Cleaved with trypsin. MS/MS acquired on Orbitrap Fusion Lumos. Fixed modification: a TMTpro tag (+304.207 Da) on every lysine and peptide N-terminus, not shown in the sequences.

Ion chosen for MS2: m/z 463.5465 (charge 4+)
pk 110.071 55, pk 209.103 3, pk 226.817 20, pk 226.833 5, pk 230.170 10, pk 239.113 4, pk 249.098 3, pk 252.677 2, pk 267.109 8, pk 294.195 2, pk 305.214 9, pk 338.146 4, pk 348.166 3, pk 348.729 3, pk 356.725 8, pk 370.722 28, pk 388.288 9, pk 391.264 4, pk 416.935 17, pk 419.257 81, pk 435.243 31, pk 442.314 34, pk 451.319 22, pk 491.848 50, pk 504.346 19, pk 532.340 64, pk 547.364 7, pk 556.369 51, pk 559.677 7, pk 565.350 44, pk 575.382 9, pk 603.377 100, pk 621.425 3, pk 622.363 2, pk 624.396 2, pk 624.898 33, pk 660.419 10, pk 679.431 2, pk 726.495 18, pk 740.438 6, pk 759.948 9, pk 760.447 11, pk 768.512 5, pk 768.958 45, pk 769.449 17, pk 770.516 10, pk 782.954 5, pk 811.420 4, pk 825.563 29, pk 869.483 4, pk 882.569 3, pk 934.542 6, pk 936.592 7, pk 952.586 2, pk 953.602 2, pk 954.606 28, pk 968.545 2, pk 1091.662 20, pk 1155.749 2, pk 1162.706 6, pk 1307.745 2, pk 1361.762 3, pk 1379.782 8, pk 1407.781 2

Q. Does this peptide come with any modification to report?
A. Yes. Modification(s): deamidation on Q5.

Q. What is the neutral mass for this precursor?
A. The calculation (m/z − 1.00728) × 4 returns 1850.157 Da.

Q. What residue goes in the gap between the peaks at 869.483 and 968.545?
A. The separation is 99.062, consistent with valine (V) at residue mass 99.068.

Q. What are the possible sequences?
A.
1. NIAHQ[Deamidated]VKK: high

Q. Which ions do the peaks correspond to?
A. 451.319 y1, 442.314 y2++, 491.848 y3++, 556.369 y4++, 624.898 y5++, 416.935 y5+++, 660.419 y6++, 419.257 b1, 532.340 b2, 603.377 b3, 740.438 b4, 370.722 b4++, 869.483 b5, 435.243 b5++, 968.545 b6, 391.264 a1, 504.346 a2, 575.382 a3, 209.103 internal AH, 239.113 internal HQ[Deamidated]-CO, 267.109 internal HQ[Deamidated], 338.146 internal AHQ[Deamidated], 110.071 Imm-H, 305.214 whole tag